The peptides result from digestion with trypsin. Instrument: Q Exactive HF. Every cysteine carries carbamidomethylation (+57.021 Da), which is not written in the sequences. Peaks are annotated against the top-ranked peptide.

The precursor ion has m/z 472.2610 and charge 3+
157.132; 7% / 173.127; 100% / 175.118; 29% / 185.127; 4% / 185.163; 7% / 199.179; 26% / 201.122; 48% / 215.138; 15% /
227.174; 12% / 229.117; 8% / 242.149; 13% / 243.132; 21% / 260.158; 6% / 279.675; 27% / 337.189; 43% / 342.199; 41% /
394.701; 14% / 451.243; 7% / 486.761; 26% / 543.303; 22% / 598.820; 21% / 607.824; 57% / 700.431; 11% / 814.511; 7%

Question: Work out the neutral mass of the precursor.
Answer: 1413.761 Da, from (m/z − 1.00728) × 3.

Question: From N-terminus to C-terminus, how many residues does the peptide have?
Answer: It contains 13 residues.

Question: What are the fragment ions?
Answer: 157.132 internal IA-CO, 173.127 a2, 175.118 y1, 185.127 internal IA, 201.122 b2, 215.138 internal EI-CO, 229.117 internal VE, 243.132 internal EI, 279.675 y5(2+), 337.189 y6(2+), 342.199 internal VEI, 394.701 y7(2+), 451.243 y8(2+), 486.761 y9(2+), 543.303 y10(2+), 598.820 y11-H2O(2+), 607.824 y11(2+)

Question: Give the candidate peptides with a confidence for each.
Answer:
1. TVEIALN[Deamidated]DGGLRR | confident

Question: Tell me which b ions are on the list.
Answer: b2.

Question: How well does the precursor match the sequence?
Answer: From the calculated m/z, 472.2598, an error of +2.5 ppm follows.